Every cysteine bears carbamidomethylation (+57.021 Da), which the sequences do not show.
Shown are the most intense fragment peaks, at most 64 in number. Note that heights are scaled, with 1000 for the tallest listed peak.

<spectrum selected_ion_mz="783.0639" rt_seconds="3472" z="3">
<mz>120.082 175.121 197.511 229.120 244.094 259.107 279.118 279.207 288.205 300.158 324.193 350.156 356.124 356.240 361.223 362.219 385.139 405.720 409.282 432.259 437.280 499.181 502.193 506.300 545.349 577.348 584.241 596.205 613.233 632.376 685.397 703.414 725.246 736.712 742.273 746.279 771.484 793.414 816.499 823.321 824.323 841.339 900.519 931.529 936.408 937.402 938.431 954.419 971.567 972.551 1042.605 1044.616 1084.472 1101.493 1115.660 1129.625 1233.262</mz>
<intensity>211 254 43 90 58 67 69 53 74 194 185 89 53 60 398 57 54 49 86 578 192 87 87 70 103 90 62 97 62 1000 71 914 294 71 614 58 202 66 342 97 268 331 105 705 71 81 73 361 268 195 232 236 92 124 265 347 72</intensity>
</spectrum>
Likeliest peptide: [-17.0265]-QESGNNEVIFMALDLASLASVR - 99%
Modified residues: cyclisation to pyroglutamate on the N-terminus
Calculated monoisotopic mass: 2346.1526 Da
Precursor mass error: +7.4 ppm
Backbone bonds with an ion: 17 of 21
From protein: Dehydrogenase/reductase SDR family member 13 (DHRS13, Q6UX07)
Protein positions: 82-103
Organism: Homo sapiens
Neutral mass: 2346.170 Da
Residues whose order the peaks leave open: Q1-G4, S20-V21
Annotation:
175.121 y1
361.223 y3
432.259 y4
545.349 y5
632.376 y6
703.414 y7
816.499 y8
931.529 y9
1044.616 y10
1115.660 y11
385.139 b4
499.181 b5
613.233 b6
742.273 b7
841.339 b8
954.419 b9
1101.493 b10
685.397 y7-H2O
596.205 b6-NH3
725.246 b7-NH3
823.321 b8-H2O
824.323 b8-NH3
936.408 b9-H2O
937.402 b9-NH3
1084.472 b10-NH3
229.120 internal-EV
244.094 internal-NE
259.107 internal-SGN
279.118 internal-FM
300.158 internal-ALD
350.156 internal-FMA
120.082 imm F

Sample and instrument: Species of origin: Homo sapiens. enzyme=trypsin. For these spectra the fragmentation method was HCD.